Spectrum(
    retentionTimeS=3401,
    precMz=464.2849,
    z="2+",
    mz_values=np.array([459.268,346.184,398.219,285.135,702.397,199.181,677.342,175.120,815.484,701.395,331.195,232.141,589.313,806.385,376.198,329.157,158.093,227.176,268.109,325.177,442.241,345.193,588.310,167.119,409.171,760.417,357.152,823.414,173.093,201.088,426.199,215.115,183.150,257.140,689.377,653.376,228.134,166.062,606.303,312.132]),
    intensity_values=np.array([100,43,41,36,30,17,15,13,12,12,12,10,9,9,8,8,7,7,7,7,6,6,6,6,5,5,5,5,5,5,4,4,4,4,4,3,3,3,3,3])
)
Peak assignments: 175.120 (y1), 588.310 (y5), 701.395 (y6), 227.176 (b2), 158.093 (y1-NH3), 199.181 (a2)
Candidate: ILLNEGIR
Confidence: 0.20
Alternative assignments: ILLENGIR, 0.20; something else, 0.60
The order of two neighbouring residues is in doubt.

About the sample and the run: The sample analysed here came from Chlamydomonas reinhardtii. The protein sample was treated with trypsin for digestion. Instrument: Orbitrap Exploris 480.